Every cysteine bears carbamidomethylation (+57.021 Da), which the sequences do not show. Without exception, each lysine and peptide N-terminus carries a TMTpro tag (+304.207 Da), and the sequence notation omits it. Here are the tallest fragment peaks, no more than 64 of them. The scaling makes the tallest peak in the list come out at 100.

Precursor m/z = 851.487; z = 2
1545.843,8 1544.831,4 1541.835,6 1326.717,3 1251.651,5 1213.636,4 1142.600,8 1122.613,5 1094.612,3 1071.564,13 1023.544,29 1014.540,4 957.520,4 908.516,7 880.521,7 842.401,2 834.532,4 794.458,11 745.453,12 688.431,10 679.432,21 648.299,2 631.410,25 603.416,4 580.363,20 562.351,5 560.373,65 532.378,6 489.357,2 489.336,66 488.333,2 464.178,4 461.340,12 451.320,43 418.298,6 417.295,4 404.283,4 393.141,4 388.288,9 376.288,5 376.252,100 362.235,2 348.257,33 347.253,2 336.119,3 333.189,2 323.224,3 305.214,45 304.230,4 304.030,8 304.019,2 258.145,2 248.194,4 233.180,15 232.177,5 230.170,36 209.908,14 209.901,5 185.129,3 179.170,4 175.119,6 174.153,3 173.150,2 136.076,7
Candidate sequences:
1. ALAAGGYDVEK 99%
Modified residues: only the fixed ones
Elemental formula: C64[13C]14H126N14[15N]4O23
Calculated mass: 1700.9594 Da
Share of listed intensity explained: 76%
Backbone bonds with an ion: 10 of 10
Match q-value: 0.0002
Species: Rattus norvegicus
Observed mass: 1700.959 Da
Annotation:
m/z 136.08: Y immonium
m/z 185.13: internal LA
m/z 305.21: tag ion
m/z 336.12: internal GYD
m/z 348.26: a1
m/z 376.25: b1
m/z 393.14: internal GGYD
m/z 451.32: y1
m/z 461.34: a2
m/z 489.34: b2
m/z 532.38: a3
m/z 560.37: b3
m/z 562.35: y2-H2O
m/z 580.36: y2
m/z 603.42: a4
m/z 631.41: b4
m/z 679.43: y3
m/z 688.43: b5
m/z 745.45: b6
m/z 794.46: y4
m/z 880.52: a7
m/z 908.52: b7
m/z 957.52: y5
m/z 1014.54: y6
m/z 1023.54: b8
m/z 1071.56: y7
m/z 1094.61: a9
m/z 1122.61: b9
m/z 1142.60: y8
m/z 1213.64: y9
m/z 1251.65: b10
m/z 1326.72: y10

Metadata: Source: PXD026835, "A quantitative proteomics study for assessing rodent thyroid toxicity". The sample was sourced from Rattus norvegicus. The peptides come from proteins digested with trypsin. Spectra from Q Exactive HF, fragmentation method HCD.